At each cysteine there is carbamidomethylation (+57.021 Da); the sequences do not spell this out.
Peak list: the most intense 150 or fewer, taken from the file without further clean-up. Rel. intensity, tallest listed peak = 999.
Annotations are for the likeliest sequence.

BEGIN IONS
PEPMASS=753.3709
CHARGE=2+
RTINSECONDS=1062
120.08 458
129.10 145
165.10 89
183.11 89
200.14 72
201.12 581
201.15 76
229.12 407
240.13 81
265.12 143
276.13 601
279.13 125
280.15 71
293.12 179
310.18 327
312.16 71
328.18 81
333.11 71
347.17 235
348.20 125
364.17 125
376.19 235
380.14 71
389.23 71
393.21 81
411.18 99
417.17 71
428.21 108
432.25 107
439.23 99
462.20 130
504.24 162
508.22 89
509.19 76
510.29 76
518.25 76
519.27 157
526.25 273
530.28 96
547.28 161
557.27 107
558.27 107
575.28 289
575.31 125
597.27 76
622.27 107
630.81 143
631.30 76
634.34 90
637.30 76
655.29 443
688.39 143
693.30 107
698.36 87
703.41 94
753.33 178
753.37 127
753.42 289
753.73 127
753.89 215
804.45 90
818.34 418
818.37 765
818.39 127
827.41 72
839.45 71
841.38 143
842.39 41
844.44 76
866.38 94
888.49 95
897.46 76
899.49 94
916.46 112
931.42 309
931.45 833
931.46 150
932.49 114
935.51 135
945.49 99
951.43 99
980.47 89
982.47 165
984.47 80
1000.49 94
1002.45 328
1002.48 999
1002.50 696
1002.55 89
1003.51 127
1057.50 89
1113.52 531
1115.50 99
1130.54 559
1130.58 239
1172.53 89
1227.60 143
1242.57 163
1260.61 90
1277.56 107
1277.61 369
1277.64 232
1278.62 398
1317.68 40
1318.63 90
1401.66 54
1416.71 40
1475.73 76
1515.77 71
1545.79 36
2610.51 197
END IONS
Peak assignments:
a2 201.12
b2 229.12
y2 310.18
FQA internal 347.17
a3 348.20
b3 376.19
YES internal 380.14
b4 504.24
YESE internal 509.19
y4 526.25
b5-H2O 557.27
b5 575.28
y5 655.29
y6 818.37
y7 931.45
b8 980.47
y8-H2O 984.47
y8 1002.48
y9-NH3 1113.52
y9 1130.54
y10 1277.61
y10+i 1278.62
Putative IDs:
#1 DIFQAIYESEYK - 99%
PTMs: none; Monoisotopic mass: 1504.7086 Da; Mass error: +12.4 ppm; Intensity explained: 40%; Bonds covered: 8 of 11; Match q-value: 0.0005; Stretches of unproven order: D1-I2, S9-E10, Y11-K12

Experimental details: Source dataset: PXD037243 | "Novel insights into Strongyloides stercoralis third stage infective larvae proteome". Sample: Strongyloides stercoralis. Conditions of this sample: material: infective third-stage larvae (iL3); time: 3 days agar plate culture; extract: RapiGest SF in TEAB lysate, tryptic digest. The proteins had been digested by trypsin. Data were collected on TripleTOF 5600.